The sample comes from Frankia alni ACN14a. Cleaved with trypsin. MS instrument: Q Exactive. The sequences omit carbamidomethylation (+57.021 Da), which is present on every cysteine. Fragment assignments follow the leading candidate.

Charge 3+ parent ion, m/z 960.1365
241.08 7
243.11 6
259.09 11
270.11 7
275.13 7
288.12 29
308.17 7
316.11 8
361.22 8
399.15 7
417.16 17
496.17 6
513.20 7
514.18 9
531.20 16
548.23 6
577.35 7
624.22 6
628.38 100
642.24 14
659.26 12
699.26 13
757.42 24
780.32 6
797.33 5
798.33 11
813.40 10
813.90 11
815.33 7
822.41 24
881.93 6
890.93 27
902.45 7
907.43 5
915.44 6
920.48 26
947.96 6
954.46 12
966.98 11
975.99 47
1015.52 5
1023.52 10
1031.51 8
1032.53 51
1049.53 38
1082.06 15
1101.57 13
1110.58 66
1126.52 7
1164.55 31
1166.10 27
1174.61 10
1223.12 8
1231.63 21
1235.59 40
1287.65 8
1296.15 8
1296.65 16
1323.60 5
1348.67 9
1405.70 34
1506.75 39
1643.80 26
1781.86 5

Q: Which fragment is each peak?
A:
y3 +SVR	361.22
y6 +PGL	628.38
y7 +E	757.42
y8 +Y	920.48
y9 +E	1049.53
y10 +D	1164.55
y12 +LA	1348.67
y13 +G	1405.70
y14 +T	1506.75
y16(2+) +HH	890.93
y18(2+) +GL	975.99
y19(2+) +I	1032.53
y20(2+) +V	1082.06
y21(2+) +G	1110.58
y22(2+) +Q	1174.61
y23(2+) +N	1231.63
y24(2+) +E	1296.15
b3 +TGE	288.12
b4 +E	417.16
b5 +N	531.20
b6 +Q	659.26
b12	1235.59
b16	1643.80
b16(2+)	822.41
b18(2+) +AD	915.44
y9-H2O	1031.51
y16-H2O(2+)	881.93
y18-H2O(2+)	966.98
y19-H2O(2+)	1023.52
y21-H2O(2+)	1101.57
y22-NH3(2+)	1166.10
y23-NH3(2+)	1223.12
b3-H2O	270.11
b4-H2O	399.15
b5-H2O	513.20
b5-NH3	514.18
b6-NH3	642.24
b7-NH3	699.26
b8-H2O	797.33
b8-NH3	798.33
b16-H2O(2+)	813.40
b16-NH3(2+)	813.90
precursor-NH3(3+)	954.46
internal-EE-H2O	241.08
internal-NQ	243.11
internal-EE	259.09
internal-HH	275.13
internal-GLH	308.17
internal-GEE	316.11
y24(2+) iso1	1296.65

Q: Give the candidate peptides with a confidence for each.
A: TGEENQGVIGLHHTGLADEYEPGLSVR
Confidence: firm, 99%

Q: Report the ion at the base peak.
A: The ion y6 accounts for m/z 628.38: the last 6 residues (PGLSVR), charge 1+.